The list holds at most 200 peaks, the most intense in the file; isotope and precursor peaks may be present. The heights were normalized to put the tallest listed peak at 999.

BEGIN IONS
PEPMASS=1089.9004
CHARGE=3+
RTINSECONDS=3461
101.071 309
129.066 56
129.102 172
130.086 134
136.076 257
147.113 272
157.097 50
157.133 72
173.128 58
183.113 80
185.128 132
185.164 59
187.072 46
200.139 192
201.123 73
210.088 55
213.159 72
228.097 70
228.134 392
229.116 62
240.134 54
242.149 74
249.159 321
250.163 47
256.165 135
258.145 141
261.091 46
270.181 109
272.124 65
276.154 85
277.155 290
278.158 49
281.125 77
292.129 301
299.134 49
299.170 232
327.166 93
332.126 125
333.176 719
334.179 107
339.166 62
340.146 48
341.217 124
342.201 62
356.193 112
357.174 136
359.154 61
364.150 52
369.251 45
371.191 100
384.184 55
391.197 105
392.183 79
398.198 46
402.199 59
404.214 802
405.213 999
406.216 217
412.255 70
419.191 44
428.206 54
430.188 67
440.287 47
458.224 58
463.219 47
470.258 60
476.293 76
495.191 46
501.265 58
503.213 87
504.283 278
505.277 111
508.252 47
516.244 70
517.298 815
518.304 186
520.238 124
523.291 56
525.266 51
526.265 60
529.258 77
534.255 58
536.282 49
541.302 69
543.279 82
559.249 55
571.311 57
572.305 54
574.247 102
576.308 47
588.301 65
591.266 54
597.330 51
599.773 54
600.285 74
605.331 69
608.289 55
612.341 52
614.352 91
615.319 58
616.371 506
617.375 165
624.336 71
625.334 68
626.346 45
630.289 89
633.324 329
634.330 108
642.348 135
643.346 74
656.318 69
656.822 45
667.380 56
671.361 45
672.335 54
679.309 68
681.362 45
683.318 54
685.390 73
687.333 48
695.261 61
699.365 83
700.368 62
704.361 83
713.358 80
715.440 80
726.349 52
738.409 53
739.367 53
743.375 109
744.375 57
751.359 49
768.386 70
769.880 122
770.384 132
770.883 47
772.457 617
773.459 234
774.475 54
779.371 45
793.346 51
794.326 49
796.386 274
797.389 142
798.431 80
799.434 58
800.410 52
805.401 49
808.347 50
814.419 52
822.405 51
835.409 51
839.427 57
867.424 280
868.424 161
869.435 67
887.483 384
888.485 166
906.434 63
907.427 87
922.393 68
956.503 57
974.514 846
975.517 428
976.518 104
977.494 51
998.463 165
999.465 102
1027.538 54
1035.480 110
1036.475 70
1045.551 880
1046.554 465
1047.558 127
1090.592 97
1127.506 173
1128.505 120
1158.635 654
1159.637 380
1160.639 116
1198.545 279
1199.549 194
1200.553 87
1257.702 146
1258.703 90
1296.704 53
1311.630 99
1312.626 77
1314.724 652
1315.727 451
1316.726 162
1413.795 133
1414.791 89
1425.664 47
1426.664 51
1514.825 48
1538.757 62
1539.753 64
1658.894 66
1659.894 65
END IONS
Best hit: LYQVEYAM[+15.9949]EAINLAGSTVGVLAADGVVLAGEK 90%
Calculated mass: 3266.6744 Da; Mass error: +1.5 ppm; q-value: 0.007
Fragment matches: 101.071 Q immonium | 129.066 AG internal | 129.102 y1-H2O | 130.086 y1-NH3 | 136.076 Y immonium | 147.113 y1 | 157.097 VG internal | 157.133 AI-CO internal | 173.128 TV-CO internal | 183.113 TV-H2O internal | 185.128 AI internal | 185.164 VL-CO internal | 187.072 AD internal | 200.139 QV-CO internal | 201.123 TV internal | 213.159 VL internal | 228.134 QV internal | 229.116 VE internal | 242.149 LAG internal | 249.159 a2 | 250.163 a2 13C | 256.165 VGV internal | 258.145 y2-H2O | 270.181 GVL internal | 272.124 DGV internal | 276.154 y2 | 277.155 b2 | 278.158 b2 13C | 292.129 YQ internal | 299.170 AIN internal | 333.176 y3 | 334.179 y3 13C | 339.166 QVE-H2O internal | 341.217 INL internal | 356.193 NLAG internal | 357.174 QVE internal | 364.150 EYA internal | 369.251 VGVL internal | 371.191 LAAD internal | 391.197 YQV internal | 392.183 VEY internal | 404.214 y4 | 405.213 b3 | 406.216 b3 13C | 412.255 AINL internal | 463.219 VEYA internal | 504.283 b4 | 517.298 y5 | 518.304 y5 13C | 520.238 YQVE internal | 605.331 a5 | 615.319 b5-H2O | 616.371 y6 | 617.375 y6 13C | 633.324 b5 | 634.330 b5 13C | 715.440 y7 | 772.457 y8 | 773.459 y8 13C | 796.386 b6 | 797.389 b6 13C | 839.427 a7 | 867.424 b7 | 868.424 b7 13C | 869.435 b7 13C2 | 887.483 y9 | 888.485 y9 13C

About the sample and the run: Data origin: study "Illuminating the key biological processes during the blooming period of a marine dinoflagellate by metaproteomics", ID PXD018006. Taxon: Prorocentrum donghaiense. Proteolysis: trypsin. Acquisition details: instrument Q Exactive HF, fragmentation HCD.